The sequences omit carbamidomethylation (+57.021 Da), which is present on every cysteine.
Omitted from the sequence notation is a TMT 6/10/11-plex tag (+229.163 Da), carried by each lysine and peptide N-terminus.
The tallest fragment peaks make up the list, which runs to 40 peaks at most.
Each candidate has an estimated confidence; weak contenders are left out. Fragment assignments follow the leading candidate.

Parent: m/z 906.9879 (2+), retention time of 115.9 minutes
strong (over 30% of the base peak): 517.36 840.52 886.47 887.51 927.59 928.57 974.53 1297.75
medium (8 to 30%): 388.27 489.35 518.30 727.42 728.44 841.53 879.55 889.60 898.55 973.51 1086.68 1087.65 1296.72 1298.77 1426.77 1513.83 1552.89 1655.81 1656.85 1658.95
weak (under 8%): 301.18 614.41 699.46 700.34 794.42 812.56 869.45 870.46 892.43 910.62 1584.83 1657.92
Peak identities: 301.18 -> b1 | 388.27 -> b2 | 489.35 -> a3 | 517.36 -> b3 | 518.30 -> b3+i | 614.41 -> b4 | 699.46 -> a5 | 727.42 -> b5 | 728.44 -> b5+i | 812.56 -> a6 | 840.52 -> b6 | 869.45 -> y8-NH3 | 886.47 -> y8 | 910.62 -> b7-NH3 | 927.59 -> b7 | 973.51 -> y9 | 1086.68 -> y10 | 1296.72 -> y12
ID: ASEPLLSPPPFGESR
Est. probability: 99%
Modified residues: only the fixed ones
Mass error: -0.4 ppm
Matched intensity: 45%
Cleavages seen: 7 of 14
Measured neutral mass: 1811.961 Da

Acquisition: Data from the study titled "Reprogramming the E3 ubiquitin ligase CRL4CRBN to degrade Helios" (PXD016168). Sampled organism(s): Homo sapiens. Conditions of this sample: run type: fraction series; strain: Jurkat; material: cells; health: T-cell acute lymphoblastic leukemia cell line; time: 4 hours; tmt channels: vehicle (DMSO) x3, ALV1 1 µM, ALV2 1 µM; fraction: 8. The proteins had been digested by trypsin. MS instrument: Orbitrap Fusion Lumos | fragmentation: CID. Fragments were measured at unit resolution, so match them within 0.5 m/z.